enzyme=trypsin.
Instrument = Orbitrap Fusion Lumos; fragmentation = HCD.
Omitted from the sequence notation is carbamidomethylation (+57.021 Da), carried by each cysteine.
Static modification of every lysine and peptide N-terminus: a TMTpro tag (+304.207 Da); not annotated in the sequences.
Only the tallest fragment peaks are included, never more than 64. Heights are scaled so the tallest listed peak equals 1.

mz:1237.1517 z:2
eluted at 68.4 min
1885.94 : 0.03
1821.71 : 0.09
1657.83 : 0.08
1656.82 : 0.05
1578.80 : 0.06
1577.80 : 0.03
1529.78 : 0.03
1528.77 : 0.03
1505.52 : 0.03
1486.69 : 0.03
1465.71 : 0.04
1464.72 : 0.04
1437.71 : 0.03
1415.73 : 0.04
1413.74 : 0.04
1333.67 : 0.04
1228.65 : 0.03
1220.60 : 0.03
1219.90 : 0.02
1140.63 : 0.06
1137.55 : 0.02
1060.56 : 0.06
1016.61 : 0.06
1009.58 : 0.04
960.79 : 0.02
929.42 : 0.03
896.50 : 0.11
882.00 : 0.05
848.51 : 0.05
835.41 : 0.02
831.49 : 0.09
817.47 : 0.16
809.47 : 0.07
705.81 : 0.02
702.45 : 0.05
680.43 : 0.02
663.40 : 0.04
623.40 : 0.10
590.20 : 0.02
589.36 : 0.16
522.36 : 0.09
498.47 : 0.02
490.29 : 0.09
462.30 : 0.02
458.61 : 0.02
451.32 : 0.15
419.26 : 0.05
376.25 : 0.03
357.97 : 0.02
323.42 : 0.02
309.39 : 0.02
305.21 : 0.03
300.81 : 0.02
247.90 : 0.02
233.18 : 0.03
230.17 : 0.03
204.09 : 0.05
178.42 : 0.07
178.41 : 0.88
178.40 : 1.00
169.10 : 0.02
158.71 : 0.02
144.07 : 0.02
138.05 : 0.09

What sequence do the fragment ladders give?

Taking the precursor at m/z 1237.1517 with its charge of 2+, we get a neutral mass of 2472.289 Da.

y ladder (C-terminus first), start = water + proton (19.018):
y1 451.32: +432.30 = K(+304.21)
y2 522.36: +71.04 = A
y3 623.40: +101.04 = T
y? 809.47: +186.07 = perhaps W, or A + D, or E + G (order unknown)
y? 896.50: +87.03 = S
y? 1009.58: +113.08 = L/I
y? 1140.63: +131.05 = M
y? 1413.74: +273.11 = perhaps C(+57.02) + L/I, or S + W (order unknown)
y? 1528.77: +115.03 = D
y? 1656.82: +128.05 = perhaps Q, or A + G (order unknown)
MH+ - last y ion: 816.48 = residues left unassigned

From a start of one proton (1.007), the b ions read from the N-terminal end:
b1 419.26: +418.25 = N with the terminal +304.21
b2 490.29: +71.03 = A
b3 589.36: +99.07 = V
b4 702.45: +113.09 = L/I
b5 817.47: +115.02 = D
b? 1060.56: +243.09 = perhaps D + Q, or E + N, or G + W (order unknown)
b? 1220.60: +160.04 = C(+57.02)
b? 1333.67: +113.07 = L/I
b? 1464.72: +131.05 = M
b? 1577.80: +113.08 = L/I

Partial sequence: NAVLD[gap 128.05]DCLMLS[gap 186.07]TAK. I and L are not distinguished.

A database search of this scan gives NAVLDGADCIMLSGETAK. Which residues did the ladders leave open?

128.05 = GA (calculated 128.059)
186.07 = GE (calculated 186.064)
Its calculated mass is 2472.285 Da, and the precursor gives 2472.289.

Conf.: secure
Annotation: 305.21 intact tag, 419.26 b1, 451.32 y1, 462.30 a2, 490.29 b2, 522.36 y2, 589.36 b3, 623.40 y3, 702.45 b4, 809.47 y5, 817.47 b5, 896.50 y6, 1009.58 y7, 1060.56 b8, 1140.63 y8, 1220.60 b9, 1228.65 precursor-NH3 2+, 1333.67 b10, 1413.74 y10, 1464.72 b11, 1465.71 b11 isotope, 1528.77 y11, 1529.78 y11 isotope, 1577.80 b12, 1656.82 y13, 1657.83 y13 isotope